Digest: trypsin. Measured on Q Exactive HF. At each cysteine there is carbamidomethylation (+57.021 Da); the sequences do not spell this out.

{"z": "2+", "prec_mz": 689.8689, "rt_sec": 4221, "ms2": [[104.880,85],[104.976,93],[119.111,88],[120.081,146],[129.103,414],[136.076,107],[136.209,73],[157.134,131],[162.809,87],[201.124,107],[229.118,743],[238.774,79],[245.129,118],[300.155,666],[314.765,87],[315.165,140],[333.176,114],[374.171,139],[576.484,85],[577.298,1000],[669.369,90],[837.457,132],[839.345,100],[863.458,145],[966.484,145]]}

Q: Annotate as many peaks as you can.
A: 333.176: y3, 577.298: y5, 837.457: y7, 966.484: y8, 229.118: b2, 300.155: b3, 129.103: y1-18, 315.165: y3-18, 201.124: a2, 245.129: int(PF), 374.171: int(PFE), 120.081: Imm-F

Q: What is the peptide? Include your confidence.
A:
* IDALEFLPFEGK 0.99

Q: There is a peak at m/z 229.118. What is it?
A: For m/z 229.118, the assignment is b2: the first 2 residues (ID), charge 1+.

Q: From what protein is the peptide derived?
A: tRNA (guanine(10)-N(2))-methyltransferase TRMT11 (TRMT11, Q7Z4G4), residues 128 to 139.

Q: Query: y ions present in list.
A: y3, y5, y7 and y8.

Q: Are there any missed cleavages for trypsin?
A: No site was missed.